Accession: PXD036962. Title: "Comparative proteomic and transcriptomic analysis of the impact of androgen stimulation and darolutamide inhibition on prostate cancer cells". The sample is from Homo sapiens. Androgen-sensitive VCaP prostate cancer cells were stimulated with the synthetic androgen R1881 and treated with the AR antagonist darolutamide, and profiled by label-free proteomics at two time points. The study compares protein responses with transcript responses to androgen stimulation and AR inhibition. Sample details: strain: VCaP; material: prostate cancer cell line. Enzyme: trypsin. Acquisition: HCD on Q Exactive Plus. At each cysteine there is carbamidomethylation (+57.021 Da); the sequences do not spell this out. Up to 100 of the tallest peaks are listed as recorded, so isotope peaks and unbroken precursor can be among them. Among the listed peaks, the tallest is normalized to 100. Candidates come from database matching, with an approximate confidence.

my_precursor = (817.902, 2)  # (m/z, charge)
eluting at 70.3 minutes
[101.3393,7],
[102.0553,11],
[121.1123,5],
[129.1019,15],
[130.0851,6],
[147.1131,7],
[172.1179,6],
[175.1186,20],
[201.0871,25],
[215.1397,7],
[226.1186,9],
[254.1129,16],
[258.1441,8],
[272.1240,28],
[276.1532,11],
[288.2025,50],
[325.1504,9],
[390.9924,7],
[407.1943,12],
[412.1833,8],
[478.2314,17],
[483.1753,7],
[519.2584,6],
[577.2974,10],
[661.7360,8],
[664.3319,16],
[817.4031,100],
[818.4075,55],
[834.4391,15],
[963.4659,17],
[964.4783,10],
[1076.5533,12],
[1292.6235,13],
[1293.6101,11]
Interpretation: EAAASEIEAVSVAMEK (99%)
Mods: none
Chemical formula: C68H115N17O27S
Calculated mass: 1633.7869 Da
Cleavages seen: 12 of 15
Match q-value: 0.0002
From protein: DNA excision repair protein ERCC-5 (ERCC5, P28715)
Residues: 1028-1043
Organism: Homo sapiens
Order not fixed by the main ion series: E1-A2, S5-E6, A9-V10
Peak annotations: 147.1131 -> y1+ | 276.1532 -> y2+ | 407.1943 -> y3+ | 478.2314 -> y4+ | 577.2974 -> y5+ | 664.3319 -> y6+ | 834.4391 -> y8+ | 963.4659 -> y9+ | 1076.5533 -> y10+ | 1292.6235 -> y12+ | 201.0871 -> b2+ | 272.1240 -> b3+ | 129.1019 -> y1-H2O+ | 130.0851 -> y1-NH3+ | 258.1441 -> y2-H2O+ | 254.1129 -> b3-H2O+ | 325.1504 -> b4-H2O+ | 412.1833 -> b5-H2O+ | 102.0553 -> a1+